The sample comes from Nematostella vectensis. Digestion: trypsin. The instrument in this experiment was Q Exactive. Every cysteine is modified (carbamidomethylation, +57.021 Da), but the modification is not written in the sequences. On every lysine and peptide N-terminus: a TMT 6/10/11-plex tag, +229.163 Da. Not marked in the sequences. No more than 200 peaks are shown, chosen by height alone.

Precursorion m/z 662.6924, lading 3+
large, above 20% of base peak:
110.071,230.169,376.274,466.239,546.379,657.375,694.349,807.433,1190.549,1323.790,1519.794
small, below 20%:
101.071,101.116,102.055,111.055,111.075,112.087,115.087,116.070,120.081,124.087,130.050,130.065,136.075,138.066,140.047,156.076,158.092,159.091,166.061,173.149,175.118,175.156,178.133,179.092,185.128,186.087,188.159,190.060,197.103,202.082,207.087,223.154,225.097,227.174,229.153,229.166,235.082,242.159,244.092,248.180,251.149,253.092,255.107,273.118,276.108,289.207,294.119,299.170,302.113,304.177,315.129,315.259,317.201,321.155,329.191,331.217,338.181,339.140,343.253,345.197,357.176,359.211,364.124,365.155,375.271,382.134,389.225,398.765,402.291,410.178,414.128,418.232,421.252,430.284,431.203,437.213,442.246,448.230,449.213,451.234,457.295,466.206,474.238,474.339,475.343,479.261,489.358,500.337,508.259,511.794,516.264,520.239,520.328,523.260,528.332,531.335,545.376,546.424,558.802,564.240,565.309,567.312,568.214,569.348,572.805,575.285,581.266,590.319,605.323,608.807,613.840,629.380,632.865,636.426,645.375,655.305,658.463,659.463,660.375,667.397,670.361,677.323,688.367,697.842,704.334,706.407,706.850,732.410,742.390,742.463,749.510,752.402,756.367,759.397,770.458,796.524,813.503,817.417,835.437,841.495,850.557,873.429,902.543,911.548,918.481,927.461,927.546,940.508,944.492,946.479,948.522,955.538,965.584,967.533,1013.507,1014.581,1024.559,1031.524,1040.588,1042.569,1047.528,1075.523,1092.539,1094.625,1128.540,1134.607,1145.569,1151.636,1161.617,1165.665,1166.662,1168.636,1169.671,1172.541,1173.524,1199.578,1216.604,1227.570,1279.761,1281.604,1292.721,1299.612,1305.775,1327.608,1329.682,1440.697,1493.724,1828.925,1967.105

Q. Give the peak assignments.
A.
101.071,imm Q
102.055,imm E
110.071,imm H
111.075,imm H M+1
112.087,imm R-NH3
136.075,imm Y
158.092,y1-NH3
175.118,y1
185.128,IA internal
186.087,NA internal
197.103,SH-CO internal
202.082,NS internal
207.087,SH-H2O internal
223.154,HI-CO internal
225.097,SH internal
227.174,IL internal
230.169,cleaved tag
244.092,DQ internal
251.149,HI internal
255.107,ANS-H2O internal
273.118,ANS internal
299.170,IAN internal
315.129,NAE internal
315.259,a1
321.155,y2-NH3
338.181,y2
339.140,NSH internal
343.253,b1
357.176,LDQ internal
410.178,ANSH internal
448.230,y3-H2O
449.213,y3-NH3
457.295,b2
466.239,y3
479.261,HILD internal
500.337,a3
516.264,y8^2
520.239,LDQY internal
528.332,b3
564.240,y4-NH3
581.266,y4
590.319,b9^2
608.807,y10^2
629.380,a4
657.375,b4
677.323,y5-NH3
694.349,y5
742.463,a5
752.402,b12-NH3^2
770.458,b5
807.433,y6
813.503,a6
841.495,b6
927.461,y7-NH3
927.546,a7
944.492,y7
955.538,b7
1013.507,y8-H2O
1014.581,a8
1024.559,b8-H2O
1031.524,y8
1042.569,b8
1128.540,y9-NH3
1145.569,y9
1161.617,b9-H2O
1199.578,y10-NH3
1216.604,y10
1292.721,b10
1329.682,y11

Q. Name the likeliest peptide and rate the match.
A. {"LNAEIANSHILDQYR": 0.99}